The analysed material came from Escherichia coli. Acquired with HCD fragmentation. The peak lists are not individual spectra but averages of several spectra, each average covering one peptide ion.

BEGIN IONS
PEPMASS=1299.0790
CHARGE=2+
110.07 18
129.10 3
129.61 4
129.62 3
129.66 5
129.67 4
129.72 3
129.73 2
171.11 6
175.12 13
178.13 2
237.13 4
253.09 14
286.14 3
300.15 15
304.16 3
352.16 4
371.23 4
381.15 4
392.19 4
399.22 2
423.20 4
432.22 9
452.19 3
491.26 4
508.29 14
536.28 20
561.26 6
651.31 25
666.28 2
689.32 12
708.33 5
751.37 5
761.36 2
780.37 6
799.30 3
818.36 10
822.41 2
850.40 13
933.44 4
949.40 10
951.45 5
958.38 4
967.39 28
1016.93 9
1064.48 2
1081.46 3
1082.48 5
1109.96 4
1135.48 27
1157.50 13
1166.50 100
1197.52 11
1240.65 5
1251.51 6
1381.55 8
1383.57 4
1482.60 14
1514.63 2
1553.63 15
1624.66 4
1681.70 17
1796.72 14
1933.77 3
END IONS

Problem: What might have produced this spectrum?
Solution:
1. HKIGEVHDGAATMDWMEQEQER 0.99

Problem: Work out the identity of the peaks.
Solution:
* 175.12 = y1
* 304.16 = y2
* 432.22 = y3
* 561.26 = y4
* 689.32 = y5
* 818.36 = y6
* 949.40 = y7
* 1135.48 = y8
* 1381.55 = y10
* 1482.60 = y11
* 1553.63 = y12
* 1624.66 = y13
* 1681.70 = y14
* 1796.72 = y15
* 1933.77 = y16
* 967.39 = y16(2+)
* 1016.93 = y17(2+)
* 1081.46 = y18(2+)
* 1109.96 = y19(2+)
* 1166.50 = y20(2+)
* 958.38 = y16-H2O(2+)
* 1157.50 = y20-H2O(2+)
* 171.11 = IG internal
* 237.13 = VH internal
* 253.09 = HD internal
* 286.14 = GEV internal
* 300.15 = IGE internal
* 352.16 = VHD internal
* 381.15 = HDGA internal
* 399.22 = IGEV internal
* 423.20 = GEVH internal
* 110.07 = imm(H)

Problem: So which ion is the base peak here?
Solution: The peak at m/z 1166.50 comes from y20(2+), that is, the last 20 residues (IGEVHDGAATMDWMEQEQER), charge 2+.